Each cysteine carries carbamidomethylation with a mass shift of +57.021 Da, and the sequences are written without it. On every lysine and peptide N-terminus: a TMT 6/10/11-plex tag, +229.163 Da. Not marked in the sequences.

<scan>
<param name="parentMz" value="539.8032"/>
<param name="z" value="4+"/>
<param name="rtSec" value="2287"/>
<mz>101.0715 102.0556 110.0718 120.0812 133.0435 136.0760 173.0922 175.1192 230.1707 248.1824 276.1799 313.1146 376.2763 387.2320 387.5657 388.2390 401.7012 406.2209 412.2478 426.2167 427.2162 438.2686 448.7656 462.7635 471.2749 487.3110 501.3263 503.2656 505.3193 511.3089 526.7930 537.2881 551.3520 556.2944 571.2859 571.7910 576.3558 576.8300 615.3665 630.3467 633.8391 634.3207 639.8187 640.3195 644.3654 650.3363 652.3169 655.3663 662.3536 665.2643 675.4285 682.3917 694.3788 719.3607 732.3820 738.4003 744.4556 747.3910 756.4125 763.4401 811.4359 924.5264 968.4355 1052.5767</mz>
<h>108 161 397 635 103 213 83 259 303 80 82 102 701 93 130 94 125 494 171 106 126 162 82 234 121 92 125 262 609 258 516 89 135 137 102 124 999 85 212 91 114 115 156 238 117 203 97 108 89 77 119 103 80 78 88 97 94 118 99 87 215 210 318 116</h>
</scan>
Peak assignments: y1 +K 376.2763, y2 +E 505.3193, y3 +A 576.3558, y4 +V 675.4285, b2 +AH 438.2686, b3 +L 551.3520, b3²⁺ 276.1799, b4 +M 682.3917, b5 +E 811.4359, b5²⁺ 406.2209, b6 +I 924.5264, b6²⁺ 462.7635, b7 +Q 1052.5767, b7²⁺ 526.7930, b9²⁺ +VN[+0.9840] 633.8391, b10²⁺ +G 662.3536, y2-H2O 487.3110, b12-H2O²⁺ 732.3820, immonium Q 101.0715, immonium E 102.0556, immonium H 110.0718, cleaved tag 230.1707
Best candidate: AHLMEIQVN[+0.9840]GGTVAEK
Est. probability: 0.95
Mods: deamidation on N9 | Elemental formula: C88[13C]8H160N22[15N]2O29S | Theoretical neutral mass: 2155.1713 Da | Precursor mass error: +5.7 ppm | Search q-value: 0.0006 | Source protein: Large ribosomal subunit protein uL3 (Rpl3, P21531) | Protein's organism: Rattus norvegicus

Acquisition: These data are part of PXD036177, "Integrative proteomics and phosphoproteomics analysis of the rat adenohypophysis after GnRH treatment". Derived from Rattus norvegicus. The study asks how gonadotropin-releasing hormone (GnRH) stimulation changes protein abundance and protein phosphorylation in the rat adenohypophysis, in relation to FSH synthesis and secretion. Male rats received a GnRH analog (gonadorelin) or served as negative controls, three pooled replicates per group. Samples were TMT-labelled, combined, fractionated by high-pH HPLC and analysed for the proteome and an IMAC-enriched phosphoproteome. Experimental condition: material: adenohypophysis; multiplexed conditions: negative control and GnRH (gonadorelin) treated. Digest: trypsin. The instrument was Q Exactive HF, and the fragmentation method was HCD.